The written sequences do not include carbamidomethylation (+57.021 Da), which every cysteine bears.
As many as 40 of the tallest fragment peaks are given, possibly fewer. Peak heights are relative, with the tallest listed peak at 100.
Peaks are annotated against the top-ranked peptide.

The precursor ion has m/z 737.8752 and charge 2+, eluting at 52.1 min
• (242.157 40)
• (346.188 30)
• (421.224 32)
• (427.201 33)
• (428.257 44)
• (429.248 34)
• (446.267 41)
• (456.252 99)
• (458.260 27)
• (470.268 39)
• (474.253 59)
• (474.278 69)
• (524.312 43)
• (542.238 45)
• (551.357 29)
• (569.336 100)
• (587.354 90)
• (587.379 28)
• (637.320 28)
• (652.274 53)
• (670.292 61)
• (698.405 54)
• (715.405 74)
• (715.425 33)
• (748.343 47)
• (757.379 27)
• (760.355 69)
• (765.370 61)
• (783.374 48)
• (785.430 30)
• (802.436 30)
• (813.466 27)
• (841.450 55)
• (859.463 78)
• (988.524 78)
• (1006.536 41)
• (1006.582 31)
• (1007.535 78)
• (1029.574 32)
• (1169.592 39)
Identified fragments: 760.36 is y_7+; 474.25 is b_5+; 587.35 is b_6+; 715.41 is b_7+; 802.44 is b_8+; 859.46 is b_9+; 1006.54 is b_10+; 1169.59 is b_11+; 456.25 is b_5-H2O+; 569.34 is b_6-H2O+; 841.45 is b_9-H2O+; 988.52 is b_10-H2O+; 446.27 is a_5+; 428.26 is int(SVLQ)
Leading candidate: TVSSVLQSGFYSLS
Assignment confidence: 90%
Mods: none
Monoisotopic mass: 1473.7351 Da
Mass error: +0.5 ppm
Matched intensity: 46%
Backbone bonds with an ion: 7 of 13
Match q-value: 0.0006
Specificity: one end was not made by the enzyme
Residues the ladder does not order: T1-V5, S12-S14

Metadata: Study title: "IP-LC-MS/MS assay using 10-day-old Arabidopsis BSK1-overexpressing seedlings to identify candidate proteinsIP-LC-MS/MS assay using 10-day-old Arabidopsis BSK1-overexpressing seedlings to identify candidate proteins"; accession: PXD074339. The origin of the sample is Arabidopsis thaliana. Sample conditions: material: seedlings; time: 10 days; extract: anti-GFP immunoprecipitation. Protease: trypsin. Instrument: timsTOF Pro, CID.